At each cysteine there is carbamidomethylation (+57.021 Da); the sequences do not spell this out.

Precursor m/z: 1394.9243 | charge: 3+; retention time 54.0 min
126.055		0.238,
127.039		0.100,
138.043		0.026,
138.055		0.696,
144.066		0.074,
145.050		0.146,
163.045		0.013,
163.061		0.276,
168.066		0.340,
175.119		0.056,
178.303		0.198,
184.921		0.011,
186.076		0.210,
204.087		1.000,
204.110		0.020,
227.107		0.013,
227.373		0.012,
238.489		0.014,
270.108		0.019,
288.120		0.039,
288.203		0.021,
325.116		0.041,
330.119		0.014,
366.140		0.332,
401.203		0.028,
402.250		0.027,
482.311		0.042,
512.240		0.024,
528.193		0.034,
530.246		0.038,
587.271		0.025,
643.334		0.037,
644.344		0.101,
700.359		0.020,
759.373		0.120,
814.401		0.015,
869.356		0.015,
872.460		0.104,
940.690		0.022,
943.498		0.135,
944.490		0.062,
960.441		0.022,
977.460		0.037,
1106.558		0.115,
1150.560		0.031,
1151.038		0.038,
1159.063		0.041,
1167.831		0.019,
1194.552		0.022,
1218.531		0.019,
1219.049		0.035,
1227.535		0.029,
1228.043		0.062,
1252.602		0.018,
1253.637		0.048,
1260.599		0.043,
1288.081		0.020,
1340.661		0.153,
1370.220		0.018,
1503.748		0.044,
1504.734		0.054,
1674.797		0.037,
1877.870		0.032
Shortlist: {"GETLEIGN[+1864.6342]YSFYALDNQNLR isolated at M+1": "90%"}
Mods: an N-glycan of composition HexNAc2Hex9 on N8
Molecular formula: C172H269N29O90
Matched intensity: 71%
Backbone bonds with an ion: 16 of 19
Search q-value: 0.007
From protein: Insulin receptor (INSR, P06213)
Location: 417-436
Organism: Homo sapiens
Fragment matches: 204.087 (HexNAc oxonium); 138.055 (HexNAc fragment oxonium); 168.066 (HexNAc-2H2O oxonium); 366.140 (HexHexNAc oxonium); 186.076 (HexNAc-H2O oxonium); 1340.661 (y11); 943.498 (y8); 759.373 (y6); 1106.558 (y9); 872.460 (y7); 644.344 (y5); 144.066 (HexNAc fragment oxonium); 175.119 (y1); 1253.637 (y10); 1503.748 (y12); 1260.599 (Y1 2+); 1159.063 (Y0 2+); 288.120 (b3); 530.246 (b5); 977.460 (b9); 643.334 (b6); 1674.797 (y14); 528.193 (Hex2HexNAc oxonium); 401.203 (b4); 402.250 (y3); 512.240 (b5-H2O); 960.441 (b9-NH3); 1194.552 (b11-NH3); 288.203 (y2); 700.359 (b7); 270.108 (b3-H2O); 814.401 (b8)

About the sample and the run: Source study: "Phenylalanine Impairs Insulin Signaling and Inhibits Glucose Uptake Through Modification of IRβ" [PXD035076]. Species: Homo sapiens. The study asks whether phenylalanine impairs insulin signalling by modifying the insulin receptor. FLAG-tagged insulin receptor was expressed in HepG2 cells grown without or with methyl-phenylalanine, immunoprecipitated and analysed by LC-MS/MS to detect phenylalanylation of lysine 1057/1079 of the receptor beta chain. Sample conditions: strain: HepG2; material: cells; genotype: ectopic expression of FLAG-tagged insulin receptor; extract: anti-FLAG immunoprecipitation of insulin receptor, on-bead trypsin digest. The protease used was trypsin. Mass spectrometer: Orbitrap Fusion Lumos. Fragmentation method: HCD.